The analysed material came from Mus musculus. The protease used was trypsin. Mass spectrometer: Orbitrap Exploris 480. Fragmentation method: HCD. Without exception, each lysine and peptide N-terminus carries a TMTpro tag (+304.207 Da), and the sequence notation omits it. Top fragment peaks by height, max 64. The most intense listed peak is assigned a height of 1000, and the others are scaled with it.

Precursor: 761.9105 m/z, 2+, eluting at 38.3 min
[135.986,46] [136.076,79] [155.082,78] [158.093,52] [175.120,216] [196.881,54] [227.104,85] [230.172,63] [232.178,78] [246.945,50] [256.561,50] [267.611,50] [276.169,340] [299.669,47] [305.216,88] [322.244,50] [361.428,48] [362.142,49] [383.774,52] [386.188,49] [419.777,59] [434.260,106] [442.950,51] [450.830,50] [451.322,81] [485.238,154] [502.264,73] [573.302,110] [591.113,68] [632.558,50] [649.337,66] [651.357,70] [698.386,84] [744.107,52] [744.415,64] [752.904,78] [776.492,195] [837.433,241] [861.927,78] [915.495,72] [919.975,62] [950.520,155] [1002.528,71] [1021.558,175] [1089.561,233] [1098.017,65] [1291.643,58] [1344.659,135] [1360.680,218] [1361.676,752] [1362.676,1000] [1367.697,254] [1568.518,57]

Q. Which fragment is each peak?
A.
y1 +R 175.12
y2 +T 276.17
y4 +PE 502.26
y5 +A 573.30
y9 915.50
y10 +S 1002.53
y11 +S 1089.56
b1 +E 434.26
b6 837.43
b7 +I 950.52
b8 +A 1021.56
y1-NH3 158.09
y4-NH3 485.24
prec-H2O++ 752.90
intact tag 305.22

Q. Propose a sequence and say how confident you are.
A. ESSGTAIAPETR
Confidence: high, 99%

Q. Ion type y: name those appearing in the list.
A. y1, y2, y4, y5, y9, y10 and y11.

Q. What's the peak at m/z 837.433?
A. m/z 837.433: b6, the first 6 residues (ESSGTA), charge 1+.